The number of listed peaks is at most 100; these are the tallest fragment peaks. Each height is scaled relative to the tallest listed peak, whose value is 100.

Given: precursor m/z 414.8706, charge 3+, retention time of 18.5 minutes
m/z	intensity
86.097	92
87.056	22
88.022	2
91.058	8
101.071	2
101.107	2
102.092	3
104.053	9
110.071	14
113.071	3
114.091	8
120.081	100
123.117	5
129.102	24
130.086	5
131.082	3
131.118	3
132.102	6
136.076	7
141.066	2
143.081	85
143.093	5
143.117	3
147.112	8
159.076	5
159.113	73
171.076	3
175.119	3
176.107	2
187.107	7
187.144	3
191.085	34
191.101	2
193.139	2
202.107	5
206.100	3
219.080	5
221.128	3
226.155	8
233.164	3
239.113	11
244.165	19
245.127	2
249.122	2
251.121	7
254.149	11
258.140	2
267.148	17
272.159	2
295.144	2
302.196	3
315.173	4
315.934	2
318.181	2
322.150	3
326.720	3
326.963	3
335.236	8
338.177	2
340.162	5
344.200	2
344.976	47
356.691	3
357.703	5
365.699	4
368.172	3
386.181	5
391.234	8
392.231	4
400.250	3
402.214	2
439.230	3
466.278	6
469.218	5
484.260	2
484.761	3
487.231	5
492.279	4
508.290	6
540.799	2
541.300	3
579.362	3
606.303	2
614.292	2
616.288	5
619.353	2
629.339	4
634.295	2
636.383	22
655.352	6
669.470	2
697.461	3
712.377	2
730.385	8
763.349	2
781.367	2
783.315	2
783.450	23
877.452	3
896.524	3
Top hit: SMFFTHTFPK - 99%
PTMs: none
Molecular formula: C60H83N13O14S
Calculated mass: 1241.5903 Da
Precursor mass error: -0.3 ppm
Intensity explained: 32%
Cleavages seen: 8 of 9
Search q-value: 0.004
Protein: Histidine-rich glycoprotein (HRG, P04196)
Protein's organism: Homo sapiens
Observed mass: 1241.590 Da
Residues the ladder does not order: S1-M2
Fragment ions: 101.107 [immonium K], 104.053 [immonium M], 110.071 [immonium H], 120.081 [immonium F], 129.102 [y1-H2O], 130.086 [y1-NH3], 147.112 [y1], 191.085 [a2], 219.080 [b2], 226.155 [y2-H2O], 244.165 [y2], 315.173 [y5++], 322.150 [int THT-H2O], 340.162 [int THT], 356.691 [y6-H2O++], 365.699 [y6++], 368.172 [int FTH-H2O], 386.181 [int FTH], 391.234 [y3], 392.231 [y3 M+1], 439.230 [y7++], 487.231 [int FTHT], 492.279 [y4], 629.339 [y5], 712.377 [y6-H2O], 730.385 [y6], 877.452 [y7]

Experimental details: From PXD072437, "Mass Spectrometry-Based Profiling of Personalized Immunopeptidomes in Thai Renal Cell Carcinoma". Sample species: Homo sapiens. Experimental condition: material: kidney tumour tissue; clinical group: renal cell carcinoma; extract: HLA class I immunopeptides (W6/32 immunoprecipitation); fraction: 5. Enzyme: none (no digestion step). Measured on Q Exactive HF.